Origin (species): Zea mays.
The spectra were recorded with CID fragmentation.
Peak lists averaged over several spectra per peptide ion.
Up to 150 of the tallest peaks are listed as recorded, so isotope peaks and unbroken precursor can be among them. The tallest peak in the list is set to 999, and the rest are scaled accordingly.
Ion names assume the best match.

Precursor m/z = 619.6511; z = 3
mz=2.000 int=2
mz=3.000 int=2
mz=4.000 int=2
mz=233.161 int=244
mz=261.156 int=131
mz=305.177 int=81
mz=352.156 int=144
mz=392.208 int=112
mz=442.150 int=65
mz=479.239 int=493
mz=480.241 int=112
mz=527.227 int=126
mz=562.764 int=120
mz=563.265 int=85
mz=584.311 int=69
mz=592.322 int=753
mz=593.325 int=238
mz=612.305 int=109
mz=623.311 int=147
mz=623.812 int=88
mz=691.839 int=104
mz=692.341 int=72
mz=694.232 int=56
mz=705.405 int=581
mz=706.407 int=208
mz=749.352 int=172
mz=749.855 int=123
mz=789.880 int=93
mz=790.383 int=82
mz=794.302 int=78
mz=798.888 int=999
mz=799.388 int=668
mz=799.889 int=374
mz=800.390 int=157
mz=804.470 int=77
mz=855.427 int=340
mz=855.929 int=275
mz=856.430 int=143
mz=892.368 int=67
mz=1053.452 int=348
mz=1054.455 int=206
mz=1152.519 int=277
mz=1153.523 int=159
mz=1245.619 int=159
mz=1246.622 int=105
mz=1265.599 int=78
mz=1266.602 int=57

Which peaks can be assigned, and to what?
y3 (305.177); y4 (392.208); y5 (479.239); y6 (592.322); y7 (705.405); y8 (804.470); y13 (1245.619); y13++ (623.311); y14++ (691.839); y15++ (749.352); y16++ (798.888); y17++ (855.427); b2 (261.156); b5 (612.305); b10 (1053.452); b10++ (527.227); b11 (1152.519); b12 (1265.599); y16-H2O++ (789.880); a2 (233.161); a5 (584.311); internal-VDH (352.156); internal-PGGDD (442.150); y5 isotope (480.241); y6 isotope (593.325); y13++ isotope (623.812); y14++ isotope (692.341); y7 isotope (706.407); y15++ isotope (749.855); y16-H2O++ isotope (790.383); y16++ isotope (799.388); y16++ 2nd isotope (799.889); y16++ 3rd isotope (800.390); y17++ isotope (855.929); y17++ 2nd isotope (856.430); b10 isotope (1054.455); b11 isotope (1153.523); y13 isotope (1246.622); b12 isotope (1266.602)

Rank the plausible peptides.
FLVDHPGGDDVLLSSTGK [0.99]

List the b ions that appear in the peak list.
b2, b5, b10, b11 and b12.